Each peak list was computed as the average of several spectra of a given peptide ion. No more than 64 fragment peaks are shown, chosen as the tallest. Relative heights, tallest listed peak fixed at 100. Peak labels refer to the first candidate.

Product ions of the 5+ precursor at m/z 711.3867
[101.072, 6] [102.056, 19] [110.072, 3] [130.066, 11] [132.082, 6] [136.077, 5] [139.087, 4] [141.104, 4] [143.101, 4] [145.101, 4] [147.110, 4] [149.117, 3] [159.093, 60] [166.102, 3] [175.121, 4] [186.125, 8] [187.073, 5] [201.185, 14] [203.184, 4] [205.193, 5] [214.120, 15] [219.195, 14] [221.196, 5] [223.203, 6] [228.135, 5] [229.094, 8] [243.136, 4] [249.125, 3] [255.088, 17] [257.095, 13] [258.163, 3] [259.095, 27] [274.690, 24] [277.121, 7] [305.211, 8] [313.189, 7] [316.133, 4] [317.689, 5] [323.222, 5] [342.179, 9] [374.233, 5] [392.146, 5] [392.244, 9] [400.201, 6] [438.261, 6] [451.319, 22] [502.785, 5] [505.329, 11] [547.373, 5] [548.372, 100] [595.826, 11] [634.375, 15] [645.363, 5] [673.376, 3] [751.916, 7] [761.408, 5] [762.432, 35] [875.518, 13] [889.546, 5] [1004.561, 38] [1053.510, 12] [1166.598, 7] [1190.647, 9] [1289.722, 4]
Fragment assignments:
* 451.32 = y_1 +K[+304.2054]
* 548.37 = y_2 +P
* 274.69 = y_2(2+)
* 889.55 = y_5 +NNL
* 392.24 = b_1 +[+304.2054]-S
* 505.33 = b_2 +L
* 634.38 = b_3 +E
* 762.43 = b_4 +Q
* 875.52 = b_5 +I
* 1004.56 = b_6 +E
* 1190.65 = b_7 +W
* 1289.72 = b_8 +V
* 186.13 = int(VN-CO)
* 187.07 = int(GE)
* 214.12 = int(VN)
* 228.14 = int(IN)
* 229.09 = int(NN)
* 243.14 = int(LE)
* 249.13 = int(EF-CO)
* 277.12 = int(EF)
* 313.19 = int(VNV)
* 316.13 = int(EW)
* 342.18 = int(INN)
* 392.15 = int(FED)
* 400.20 = int(WVN)
* 101.07 = imm. Q
* 102.06 = imm. E
* 159.09 = imm. W
* 305.21 = whole tag
Best candidate: [+304.2054]-SLEQIEWVNVVGEFEDSTALINNLPK[+304.2054]
ID confidence: 0.90
Runners-up: none close
Mods: an iTRAQ 8-plex tag on the N-terminus and an iTRAQ 8-plex tag on K26
Molecular formula: C146[13C]14H254N38[15N]2O50
Monoisotopic mass: 3551.8973 Da
Explained intensity: 65%
Organism: Escherichia coli
Residues the ladder does not order: N9-I21, N22-L24

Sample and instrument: The sample comes from Escherichia coli. Fragmented using HCD.